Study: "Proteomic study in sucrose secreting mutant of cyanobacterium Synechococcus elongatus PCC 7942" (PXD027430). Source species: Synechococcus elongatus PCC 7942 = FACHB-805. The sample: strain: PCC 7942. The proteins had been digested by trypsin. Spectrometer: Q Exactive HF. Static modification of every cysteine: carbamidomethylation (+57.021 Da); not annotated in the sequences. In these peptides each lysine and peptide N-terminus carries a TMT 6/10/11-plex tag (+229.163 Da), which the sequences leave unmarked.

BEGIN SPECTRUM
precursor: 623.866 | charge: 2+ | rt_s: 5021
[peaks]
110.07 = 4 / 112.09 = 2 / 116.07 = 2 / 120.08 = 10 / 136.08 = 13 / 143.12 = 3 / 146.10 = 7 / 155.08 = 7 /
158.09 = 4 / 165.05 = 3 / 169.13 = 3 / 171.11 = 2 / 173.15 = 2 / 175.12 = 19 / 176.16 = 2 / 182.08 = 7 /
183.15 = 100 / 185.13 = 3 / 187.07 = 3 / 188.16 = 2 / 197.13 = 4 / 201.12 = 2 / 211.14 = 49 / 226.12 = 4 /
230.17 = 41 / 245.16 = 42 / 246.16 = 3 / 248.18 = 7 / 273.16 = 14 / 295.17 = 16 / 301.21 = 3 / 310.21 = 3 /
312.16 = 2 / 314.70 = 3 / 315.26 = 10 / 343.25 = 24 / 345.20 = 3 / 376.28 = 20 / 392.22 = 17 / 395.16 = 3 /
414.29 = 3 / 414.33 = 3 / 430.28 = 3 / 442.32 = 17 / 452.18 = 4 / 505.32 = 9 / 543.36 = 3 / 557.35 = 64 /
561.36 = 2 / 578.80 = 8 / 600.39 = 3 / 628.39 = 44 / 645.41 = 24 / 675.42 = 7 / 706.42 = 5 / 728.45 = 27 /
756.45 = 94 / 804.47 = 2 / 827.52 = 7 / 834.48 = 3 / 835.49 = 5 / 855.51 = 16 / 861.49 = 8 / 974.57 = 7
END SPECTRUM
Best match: LVDAQVPLY
Certainty: 99%
Share of listed intensity explained: 48%
Bonds covered: 8 of 8
Source protein: Rhodanese-like (Synpcc7942_0615, Q31QM2)
Location: 106-114
Organism: Synechococcus elongatus
Measured neutral mass: 1245.717 Da
Fragment ions: 756.45 (b5), 557.35 (b3), 628.39 (b4), 230.17 (intact tag), 728.45 (a5), 343.25 (b1), 392.22 (y3), 442.32 (b2), 855.51 (b6), 295.17 (y2), 136.08 (imm. Y), 315.26 (a1), 827.52 (a6), 182.08 (y1), 600.39 (a4), 310.21 (int VPL), 414.33 (a2)